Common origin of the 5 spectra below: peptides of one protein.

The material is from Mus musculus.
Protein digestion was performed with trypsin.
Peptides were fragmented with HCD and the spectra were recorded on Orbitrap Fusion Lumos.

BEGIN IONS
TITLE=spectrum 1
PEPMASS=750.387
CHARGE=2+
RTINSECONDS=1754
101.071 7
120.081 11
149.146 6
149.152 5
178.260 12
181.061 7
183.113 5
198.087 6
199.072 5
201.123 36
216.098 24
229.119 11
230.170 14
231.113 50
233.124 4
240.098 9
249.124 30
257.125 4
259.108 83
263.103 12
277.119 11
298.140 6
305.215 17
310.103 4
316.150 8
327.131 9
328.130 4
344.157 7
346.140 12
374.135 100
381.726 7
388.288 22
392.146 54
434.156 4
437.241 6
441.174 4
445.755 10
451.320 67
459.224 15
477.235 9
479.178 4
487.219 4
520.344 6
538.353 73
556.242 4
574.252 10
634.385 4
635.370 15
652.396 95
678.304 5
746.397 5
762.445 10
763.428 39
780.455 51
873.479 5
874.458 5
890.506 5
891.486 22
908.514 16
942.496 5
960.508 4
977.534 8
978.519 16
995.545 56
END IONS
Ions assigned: 451.320 is y1 +K[TMTpro], 538.353 is y2 +S, 652.396 is y3 +N, 780.455 is y4 +Q, 908.514 is y5 +Q, 995.545 is y6 +S, 277.119 is b2 +EF, 392.146 is b3 +D, 520.344 is y2-H2O, 634.385 is y3-H2O, 635.370 is y3-NH3, 762.445 is y4-H2O, 763.428 is y4-NH3, 890.506 is y5-H2O, 891.486 is y5-NH3, 445.755 is y5-H2O^2+, 977.534 is y6-H2O, 978.519 is y6-NH3, 259.108 is b2-H2O, 374.135 is b3-H2O, 487.219 is b4-H2O, 574.252 is b5-H2O, 249.124 is a2, 183.113 is IS-H2O internal, 198.087 is SQ-H2O internal, 201.123 is IS internal, 216.098 is SQ internal, 229.119 is DI internal, 257.125 is QQ internal, 263.103 is FD internal, 298.140 is DIS-H2O internal, 316.150 is DIS internal, 344.157 is SQQ internal, 101.071 is immonium Q, 120.081 is immonium F, 305.215 is tag ion
Best match: EFDISQQNSK[TMTpro], probability 0.99

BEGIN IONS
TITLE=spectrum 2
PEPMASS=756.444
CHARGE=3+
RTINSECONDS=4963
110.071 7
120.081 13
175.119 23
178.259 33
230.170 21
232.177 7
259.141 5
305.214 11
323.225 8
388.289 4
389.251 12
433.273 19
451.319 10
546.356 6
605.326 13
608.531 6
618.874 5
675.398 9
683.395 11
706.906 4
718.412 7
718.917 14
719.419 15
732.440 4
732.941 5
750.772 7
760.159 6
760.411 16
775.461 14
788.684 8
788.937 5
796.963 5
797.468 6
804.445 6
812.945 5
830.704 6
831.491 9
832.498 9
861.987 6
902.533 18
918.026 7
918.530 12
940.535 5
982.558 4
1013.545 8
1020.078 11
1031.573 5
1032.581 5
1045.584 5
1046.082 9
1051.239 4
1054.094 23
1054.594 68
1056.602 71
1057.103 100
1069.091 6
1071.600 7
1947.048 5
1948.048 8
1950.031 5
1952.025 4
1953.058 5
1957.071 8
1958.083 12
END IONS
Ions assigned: 175.119 is y1 +R, 389.251 is y3 +LT, 605.326 is y5 +SQ[Deamidated], 718.412 is y6 +I, 831.491 is y7 +L, 902.533 is y8 +A, 1031.573 is y9 +E, 732.440 is y10^2+ +K[TMTpro], 796.963 is y11^2+ +E, 918.026 is y13^2+ +LE, 433.273 is b1 +[TMTpro]-Q, 546.356 is b2 +L, 675.398 is b3 +E, 804.445 is b4 +E, 618.874 is b5^2+ +K[TMTpro], 683.395 is b6^2+ +E, 718.917 is b7^2+ +A, 775.461 is b8^2+ +L, 259.141 is y2-NH3, 750.772 is precursor-NH3^3+, 305.214 is tag ion, 719.419 is b7^2+ 13C, 732.941 is y10^2+ 13C, 797.468 is y11^2+ 13C, 832.498 is y7 13C, 918.530 is y13^2+ 13C, 1032.581 is y9 13C
Best match: [TMTpro]-QLEEK[TMTpro]EALISQ[Deamidated]LTR, probability 0.98

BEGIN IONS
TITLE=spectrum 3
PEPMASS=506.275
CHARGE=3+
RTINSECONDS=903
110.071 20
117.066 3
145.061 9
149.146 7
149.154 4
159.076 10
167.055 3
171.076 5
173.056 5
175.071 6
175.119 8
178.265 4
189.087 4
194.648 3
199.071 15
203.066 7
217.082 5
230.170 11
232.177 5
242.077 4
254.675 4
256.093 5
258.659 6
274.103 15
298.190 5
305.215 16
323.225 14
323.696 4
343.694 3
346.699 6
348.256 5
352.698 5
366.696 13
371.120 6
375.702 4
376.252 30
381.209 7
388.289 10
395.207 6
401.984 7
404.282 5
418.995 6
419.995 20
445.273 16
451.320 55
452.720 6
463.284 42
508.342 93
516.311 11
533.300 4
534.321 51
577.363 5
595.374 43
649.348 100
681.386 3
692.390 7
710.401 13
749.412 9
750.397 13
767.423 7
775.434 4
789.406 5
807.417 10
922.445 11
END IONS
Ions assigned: 451.320 is y1 +K[TMTpro], 508.342 is y2 +G, 254.675 is y2^2+, 595.374 is y3 +S, 298.190 is y3^2+, 710.401 is y4 +D, 767.423 is y5 +G, 376.252 is b1 +[TMTpro]-A, 463.284 is b2 +S, 534.321 is b3 +A, 649.348 is b4 +D, 750.397 is b5 +T, 807.417 is b6 +G, 922.445 is b7 +D, 577.363 is y3-H2O, 692.390 is y4-H2O, 346.699 is y4-H2O^2+, 749.412 is y5-H2O, 375.702 is y5-NH3^2+, 445.273 is b2-H2O, 516.311 is b3-H2O, 789.406 is b6-H2O, 348.256 is a1, 117.066 is SG-CO internal, 145.061 is SG internal, 159.076 is SA internal, 173.056 is GD internal, 175.071 is DS-CO internal, 189.087 is DT-CO internal, 199.071 is DT-H2O internal, 203.066 is DS internal, 217.082 is DT internal, 256.093 is SAD-H2O internal, 274.103 is SAD internal, 305.215 is tag ion
Best match: [TMTpro]-ASADTGDSGK[TMTpro], probability 0.99

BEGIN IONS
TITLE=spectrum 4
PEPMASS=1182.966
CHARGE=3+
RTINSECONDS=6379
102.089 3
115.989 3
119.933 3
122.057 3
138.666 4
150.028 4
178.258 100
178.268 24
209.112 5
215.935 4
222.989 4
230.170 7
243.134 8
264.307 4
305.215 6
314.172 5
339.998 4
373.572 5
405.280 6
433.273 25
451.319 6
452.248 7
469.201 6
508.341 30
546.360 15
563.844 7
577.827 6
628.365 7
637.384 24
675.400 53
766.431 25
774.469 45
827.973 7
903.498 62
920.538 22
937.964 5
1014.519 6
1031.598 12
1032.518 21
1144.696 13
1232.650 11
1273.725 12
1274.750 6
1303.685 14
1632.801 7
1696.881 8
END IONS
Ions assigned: 451.319 is y1 +K[TMTpro], 508.341 is y2 +G, 637.384 is y3 +E, 766.431 is y4 +E, 903.498 is y5 +H, 452.248 is y5^2+, 1032.518 is y6 +E, 1232.650 is y8 +SL, 1303.685 is y9 +A, 1632.801 is y12 +EAE, 937.964 is y14^2+ +LE, 1031.598 is b6, 1144.696 is b7 +L, 1273.725 is b8 +E, 1014.519 is y6-H2O, 563.844 is b7-H2O^2+, 628.365 is b8-H2O^2+, 827.973 is b12-H2O^2+, 243.134 is LE internal, 314.172 is ALE internal, 305.215 is tag ion
Best match: QLEVEK[TMTpro]LELQSALEEAEASLEHEEGK[TMTpro], probability 0.99

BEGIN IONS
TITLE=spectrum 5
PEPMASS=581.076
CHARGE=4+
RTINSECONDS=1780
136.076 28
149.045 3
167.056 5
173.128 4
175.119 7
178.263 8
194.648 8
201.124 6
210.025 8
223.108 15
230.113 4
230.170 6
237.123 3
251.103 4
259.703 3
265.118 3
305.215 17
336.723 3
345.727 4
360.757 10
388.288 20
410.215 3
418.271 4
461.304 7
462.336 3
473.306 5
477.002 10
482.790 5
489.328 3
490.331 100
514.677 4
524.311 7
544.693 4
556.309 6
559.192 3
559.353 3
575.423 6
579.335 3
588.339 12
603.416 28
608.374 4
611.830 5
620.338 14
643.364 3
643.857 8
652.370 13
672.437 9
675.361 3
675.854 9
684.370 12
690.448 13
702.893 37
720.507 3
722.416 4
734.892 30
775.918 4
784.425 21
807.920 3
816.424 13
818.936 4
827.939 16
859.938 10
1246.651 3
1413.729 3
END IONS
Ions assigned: 175.119 is y1 +R, 720.507 is y3 +LK[TMTpro], 360.757 is y3^2+, 418.271 is y4^2+ +D, 482.790 is y5^2+ +E, 556.309 is y6^2+ +M[Oxidation], 620.338 is y7^2+ +Q, 684.370 is y8^2+ +Q, 734.892 is y9^2+ +T, 816.424 is y10^2+ +Y, 859.938 is y11^2+ +S, 490.331 is b2 +GK[TMTpro], 603.416 is b3 +L, 690.448 is b4 +S, 345.727 is b4^2+, 524.311 is y6-CH4SO^2+, 588.339 is y7-CH4SO^2+, 611.830 is y7-NH3^2+, 652.370 is y8-CH4SO^2+, 675.361 is y8-H2O^2+, 675.854 is y8-NH3^2+, 702.893 is y9-CH4SO^2+, 784.425 is y10-CH4SO^2+, 827.939 is y11-CH4SO^2+, 473.306 is b2-NH3, 672.437 is b4-H2O, 336.723 is b4-H2O^2+, 462.336 is a2, 575.423 is a3, 173.128 is LS-CO internal, 201.124 is LS internal, 223.108 is SY-CO internal, 230.113 is TQ internal, 237.123 is YT-CO internal, 251.103 is SY internal, 265.118 is YT internal, 136.076 is immonium Y, 305.215 is tag ion
Best match: GK[TMTpro]LSYTQQM[Oxidation]EDLK[TMTpro]R, probability 0.99

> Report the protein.
Myosin-6 (Myh6, Q02566).